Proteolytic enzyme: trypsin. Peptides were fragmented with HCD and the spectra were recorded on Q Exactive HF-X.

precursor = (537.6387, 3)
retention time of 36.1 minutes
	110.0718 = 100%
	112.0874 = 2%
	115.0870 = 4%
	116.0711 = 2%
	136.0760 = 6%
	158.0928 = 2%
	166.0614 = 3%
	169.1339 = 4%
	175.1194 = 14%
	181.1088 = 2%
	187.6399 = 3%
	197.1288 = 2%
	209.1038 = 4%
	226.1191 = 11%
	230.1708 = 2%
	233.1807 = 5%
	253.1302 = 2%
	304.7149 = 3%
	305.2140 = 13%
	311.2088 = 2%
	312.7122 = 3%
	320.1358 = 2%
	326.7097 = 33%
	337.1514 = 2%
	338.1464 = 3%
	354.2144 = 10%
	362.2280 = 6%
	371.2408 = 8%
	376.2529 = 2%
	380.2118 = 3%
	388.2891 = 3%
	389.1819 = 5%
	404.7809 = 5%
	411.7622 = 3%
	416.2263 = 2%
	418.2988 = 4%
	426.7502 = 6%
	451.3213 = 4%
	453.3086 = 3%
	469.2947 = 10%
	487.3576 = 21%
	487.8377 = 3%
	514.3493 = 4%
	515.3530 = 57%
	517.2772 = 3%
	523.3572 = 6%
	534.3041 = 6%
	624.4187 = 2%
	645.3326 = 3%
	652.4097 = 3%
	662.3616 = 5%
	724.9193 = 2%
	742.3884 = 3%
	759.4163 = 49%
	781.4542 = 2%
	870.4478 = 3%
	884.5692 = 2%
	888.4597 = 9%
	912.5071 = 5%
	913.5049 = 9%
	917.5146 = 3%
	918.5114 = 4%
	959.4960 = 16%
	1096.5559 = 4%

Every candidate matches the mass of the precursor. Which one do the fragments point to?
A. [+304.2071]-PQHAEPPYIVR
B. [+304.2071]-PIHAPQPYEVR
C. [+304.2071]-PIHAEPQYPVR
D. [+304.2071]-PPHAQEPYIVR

C.

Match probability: 0.99
Interpreted peaks: 110.0718 immonium H, 515.3530 b2, 759.4163 y6, 326.7097 b3(2+), 487.3576 a2, 959.4960 y8, 175.1194 y1, 305.2140 intact tag, 226.1191 int PQ, 354.2144 y3-NH3, 888.4597 y7, 371.2408 y3, 362.2280 b4(2+), 136.0760 immonium Y, 426.7502 b5(2+), 534.3041 y4, 389.1819 int PQY, 662.3616 y5, 209.1038 int HA, 1096.5559 y9, 169.1339 int PV-CO, 870.4478 y7-H2O, 517.2772 y4-NH3, 645.3326 y5-NH3, 652.4097 b3, 338.1464 int HAE, 742.3884 y6-NH3, 380.2118 y6(2+), 158.0928 y1-NH3, 320.1358 int HAE-H2O, 112.0874 immonium R-NH3, 624.4187 a3, 181.1088 int HA-CO, 197.1288 int PV